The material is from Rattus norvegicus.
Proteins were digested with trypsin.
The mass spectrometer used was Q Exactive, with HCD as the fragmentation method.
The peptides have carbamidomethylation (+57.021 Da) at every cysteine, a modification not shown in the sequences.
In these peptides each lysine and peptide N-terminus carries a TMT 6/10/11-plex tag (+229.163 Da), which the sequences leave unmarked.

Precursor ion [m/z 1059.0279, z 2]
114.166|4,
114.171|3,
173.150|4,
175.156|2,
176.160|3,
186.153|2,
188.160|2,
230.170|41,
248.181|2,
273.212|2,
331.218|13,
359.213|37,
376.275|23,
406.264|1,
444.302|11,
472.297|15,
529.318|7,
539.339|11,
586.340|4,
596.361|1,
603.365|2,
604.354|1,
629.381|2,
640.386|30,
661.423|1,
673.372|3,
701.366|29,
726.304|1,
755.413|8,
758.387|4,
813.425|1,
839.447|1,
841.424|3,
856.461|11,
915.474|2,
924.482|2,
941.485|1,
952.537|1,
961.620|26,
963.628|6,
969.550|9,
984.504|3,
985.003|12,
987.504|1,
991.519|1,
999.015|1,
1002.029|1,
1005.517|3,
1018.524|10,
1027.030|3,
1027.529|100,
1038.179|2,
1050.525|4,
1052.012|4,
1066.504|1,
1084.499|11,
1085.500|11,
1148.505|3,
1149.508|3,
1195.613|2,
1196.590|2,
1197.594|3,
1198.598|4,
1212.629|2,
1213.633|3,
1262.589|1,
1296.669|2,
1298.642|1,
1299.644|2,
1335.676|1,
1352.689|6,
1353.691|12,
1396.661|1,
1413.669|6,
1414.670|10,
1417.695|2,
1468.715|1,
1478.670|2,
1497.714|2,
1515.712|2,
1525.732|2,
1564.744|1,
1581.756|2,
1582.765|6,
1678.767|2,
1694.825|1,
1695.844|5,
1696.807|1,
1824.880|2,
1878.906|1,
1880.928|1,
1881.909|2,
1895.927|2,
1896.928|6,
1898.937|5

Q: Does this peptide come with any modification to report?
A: The answer is yes: oxidation on M7.

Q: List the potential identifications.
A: EIGGDGM[+15.9949]QDITDTYK (very strong, 99%)

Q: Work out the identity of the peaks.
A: 230.170 tag ion; 331.218 a1; 359.213 b1; 376.275 y1; 444.302 a2; 472.297 b2; 529.318 b3; 539.339 y2; 586.340 b4; 640.386 y3; 673.372 a5; 701.366 b5; 755.413 y4; 758.387 b6; 841.424 b7-CH4SO; 856.461 y5; 969.550 y6; 1027.030 precursor-CH4SO++; 1148.505 b9; 1149.508 b9 13C; 1195.613 y8-NH3; 1197.594 b10-CH4SO; 1198.598 b10-CH4SO 13C; 1212.629 y8; 1213.633 y8 13C; 1298.642 b11-CH4SO; 1299.644 b11-CH4SO 13C; 1352.689 y10-CH4SO; 1413.669 b12-CH4SO; 1581.756 y13-CH4SO

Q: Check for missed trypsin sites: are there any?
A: No site was missed.

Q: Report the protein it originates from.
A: Coagulation factor XIII A chain (F13a1, O08619), residues 469 to 483.